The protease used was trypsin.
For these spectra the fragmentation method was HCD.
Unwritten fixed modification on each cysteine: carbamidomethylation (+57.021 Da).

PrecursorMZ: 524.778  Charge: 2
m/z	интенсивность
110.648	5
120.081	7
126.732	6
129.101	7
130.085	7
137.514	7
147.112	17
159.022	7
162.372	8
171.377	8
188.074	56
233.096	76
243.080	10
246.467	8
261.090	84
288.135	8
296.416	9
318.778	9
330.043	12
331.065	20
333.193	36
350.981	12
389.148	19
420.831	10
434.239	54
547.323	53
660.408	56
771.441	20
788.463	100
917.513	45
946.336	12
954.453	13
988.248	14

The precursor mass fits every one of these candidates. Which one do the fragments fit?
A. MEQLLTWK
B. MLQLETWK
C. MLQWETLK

A - MEQLLTWK.

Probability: 99%
Fragment ions: 129.101 y1-H2O | 130.085 y1-NH3 | 147.112 y1 | 233.096 a2 | 243.080 b2-H2O | 261.090 b2 | 288.135 int. TW | 333.193 y2 | 389.148 b3 | 434.239 y3 | 547.323 y4 | 660.408 y5 | 771.441 y6-NH3 | 788.463 y6 | 917.513 y7